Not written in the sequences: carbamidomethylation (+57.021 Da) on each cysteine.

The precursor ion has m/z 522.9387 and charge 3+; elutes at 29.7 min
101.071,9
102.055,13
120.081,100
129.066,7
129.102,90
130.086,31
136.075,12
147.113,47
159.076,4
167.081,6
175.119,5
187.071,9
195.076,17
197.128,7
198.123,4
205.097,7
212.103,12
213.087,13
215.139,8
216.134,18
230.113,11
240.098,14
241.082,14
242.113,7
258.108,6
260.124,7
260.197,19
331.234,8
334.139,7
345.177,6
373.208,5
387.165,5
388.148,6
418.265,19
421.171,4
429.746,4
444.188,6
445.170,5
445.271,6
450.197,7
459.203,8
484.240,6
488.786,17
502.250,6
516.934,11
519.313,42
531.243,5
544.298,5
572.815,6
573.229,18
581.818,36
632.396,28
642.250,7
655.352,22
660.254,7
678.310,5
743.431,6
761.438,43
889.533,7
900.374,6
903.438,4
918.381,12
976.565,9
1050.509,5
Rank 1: QEFGESKEITSAIK [99%]
Theoretical neutral mass: 1565.7937 Da; Mass error: +0.4 ppm; Explained intensity: 85%; Bond coverage: 11 of 13; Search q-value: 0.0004; Source protein: Methylmalonyl-CoA mutase, mitochondrial (MMUT, P22033); Location: 589-602; Species: Homo sapiens; Observed mass: 1565.794 Da
Ions assigned:
101.071,9 [a1]
102.055,13 [imm E]
120.081,100 [imm F]
129.066,7 [?]
129.102,90 [y1-H2O]
130.086,31 [y1-NH3]
136.075,12 [?]
147.113,47 [y1]
159.076,4 [int(SA)]
167.081,6 [?]
175.119,5 [?]
187.071,9 [int(GE)]
195.076,17 [?]
197.128,7 [int(IT-H2O)]
198.123,4 [int(SK-H2O)]
205.097,7 [int(FG)]
212.103,12 [?]
213.087,13 [?]
215.139,8 [int(IT)]
216.134,18 [int(SK)]
230.113,11 [a2]
240.098,14 [b2-H2O]
241.082,14 [b2-NH3]
242.113,7 [int(TSA-H2O)]
258.108,6 [b2]
260.124,7 [int(TSA)]
260.197,19 [y2]
331.234,8 [y3]
334.139,7 [int(EFG)]
345.177,6 [int(ESK)]
373.208,5 [int(ITSA)]
387.165,5 [b3-H2O]
388.148,6 [b3-NH3]
418.265,19 [y4]
421.171,4 [int(FGES)]
429.746,4 [?]
444.188,6 [b4-H2O]
445.170,5 [b4-NH3]
445.271,6 [y8++]
450.197,7 [?]
459.203,8 [b8-H2O++]
484.240,6 [?]
488.786,17 [y9++]
502.250,6 [?]
516.934,11 [p-H2O+++]
519.313,42 [y5]
531.243,5 [?]
544.298,5 [y10-H2O++]
572.815,6 [y11-H2O++]
573.229,18 [b5-H2O]
581.818,36 [y11++]
632.396,28 [y6]
642.250,7 [?]
655.352,22 [y12++]
660.254,7 [?]
678.310,5 [?]
743.431,6 [y7-H2O]
761.438,43 [y7]
889.533,7 [y8]
900.374,6 [?]
903.438,4 [?]
918.381,12 [b8-NH3]
976.565,9 [y9]
1050.509,5 [?]

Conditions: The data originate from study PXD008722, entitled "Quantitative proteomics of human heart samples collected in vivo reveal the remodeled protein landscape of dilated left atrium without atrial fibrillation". Sampled organism(s): Homo sapiens. The sample: material: right atrium biopsy; clinical group: mitral valve regurgitation; fraction: 11. Digestion was done with trypsin. How were the spectra acquired? On Q Exactive, using HCD.